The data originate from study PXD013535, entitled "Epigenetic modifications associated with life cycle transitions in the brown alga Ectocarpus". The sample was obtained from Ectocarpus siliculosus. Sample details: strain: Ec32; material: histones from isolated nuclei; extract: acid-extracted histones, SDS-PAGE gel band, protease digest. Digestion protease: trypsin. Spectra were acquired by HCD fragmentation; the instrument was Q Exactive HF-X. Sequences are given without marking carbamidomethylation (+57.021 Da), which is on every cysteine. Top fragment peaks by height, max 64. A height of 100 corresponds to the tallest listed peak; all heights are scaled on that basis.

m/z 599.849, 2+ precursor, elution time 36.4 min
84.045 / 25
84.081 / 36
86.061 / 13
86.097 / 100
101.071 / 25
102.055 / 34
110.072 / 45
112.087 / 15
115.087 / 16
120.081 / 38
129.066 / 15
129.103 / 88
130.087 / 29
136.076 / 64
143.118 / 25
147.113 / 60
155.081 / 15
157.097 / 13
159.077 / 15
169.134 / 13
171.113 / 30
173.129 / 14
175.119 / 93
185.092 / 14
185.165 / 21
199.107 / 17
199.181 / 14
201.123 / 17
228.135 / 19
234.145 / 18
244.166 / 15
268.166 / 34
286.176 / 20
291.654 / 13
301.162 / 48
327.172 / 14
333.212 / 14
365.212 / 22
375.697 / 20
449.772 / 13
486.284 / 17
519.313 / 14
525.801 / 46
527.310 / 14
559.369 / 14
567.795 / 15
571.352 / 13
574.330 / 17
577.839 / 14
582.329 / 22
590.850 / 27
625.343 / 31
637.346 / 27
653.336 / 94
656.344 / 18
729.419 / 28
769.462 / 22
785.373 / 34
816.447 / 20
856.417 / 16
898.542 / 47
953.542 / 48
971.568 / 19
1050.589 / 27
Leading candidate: GSRPLEVATLR
Estimated probability: 0.60
Alternative assignments: other 0.40
Observed mass: 1197.683 Da
Interpreted peaks:
| m/z | ion |
|---|---|
| 84.045 | imm(E-H2O) |
| 86.097 | imm(L/I) |
| 102.055 | imm(E) |
| 112.087 | imm(R-NH3) |
| 175.119 | y1+ |
| 301.162 | b3+ |
| 449.772 | y8++ |
| 519.313 | y9-NH3++ |
| 590.850 | prec-H2O++ |
| 898.542 | y8+ |